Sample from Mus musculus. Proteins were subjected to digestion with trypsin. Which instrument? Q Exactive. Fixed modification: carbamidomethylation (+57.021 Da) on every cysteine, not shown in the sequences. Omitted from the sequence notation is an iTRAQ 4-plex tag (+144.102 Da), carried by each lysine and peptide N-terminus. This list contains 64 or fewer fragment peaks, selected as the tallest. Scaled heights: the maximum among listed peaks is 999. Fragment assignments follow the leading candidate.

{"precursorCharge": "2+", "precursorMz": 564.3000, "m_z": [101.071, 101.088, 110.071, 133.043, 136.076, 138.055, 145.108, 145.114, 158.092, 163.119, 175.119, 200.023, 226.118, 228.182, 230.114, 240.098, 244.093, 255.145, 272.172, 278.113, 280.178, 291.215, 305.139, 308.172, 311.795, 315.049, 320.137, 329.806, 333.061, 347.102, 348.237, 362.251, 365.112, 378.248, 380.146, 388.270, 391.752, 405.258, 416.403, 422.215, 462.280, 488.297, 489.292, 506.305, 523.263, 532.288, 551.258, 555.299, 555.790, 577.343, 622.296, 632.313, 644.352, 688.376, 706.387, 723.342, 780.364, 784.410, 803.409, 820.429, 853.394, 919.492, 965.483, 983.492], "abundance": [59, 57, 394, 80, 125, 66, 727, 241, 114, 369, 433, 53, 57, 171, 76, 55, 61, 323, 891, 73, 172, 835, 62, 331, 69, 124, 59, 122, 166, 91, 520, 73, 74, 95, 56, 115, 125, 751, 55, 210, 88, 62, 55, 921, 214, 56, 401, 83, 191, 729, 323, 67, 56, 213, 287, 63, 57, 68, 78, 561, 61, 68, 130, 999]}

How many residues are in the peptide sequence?
Length: 8 residues.

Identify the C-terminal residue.
K, lysine.

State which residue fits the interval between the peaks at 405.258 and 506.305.
The gap amounts to 101.047; the matching residue is threonine (T) at residue mass 101.048.

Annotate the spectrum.
291.215 y1; 348.237 y2; 405.258 y3; 506.305 y4; 577.343 y5; 706.387 y6; 820.429 y7; 308.172 b1; 422.215 b2; 551.258 b3; 622.296 b4; 723.342 b5; 780.364 b6; 488.297 y4-H2O; 688.376 y6-H2O; 803.409 y7-NH3; 280.178 a1; 523.263 a3; 555.299 prec-H2O²⁺; 555.790 prec-NH3²⁺; 230.114 int ATG; 244.093 int NE; 136.076 immonium Y; 145.108 tag ion

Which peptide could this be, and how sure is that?
YNEATGGK (prob. 99%)

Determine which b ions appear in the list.
b1, b2, b3, b4, b5 and b6.

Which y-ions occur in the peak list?
y1, y2, y3, y4, y5, y6 and y7.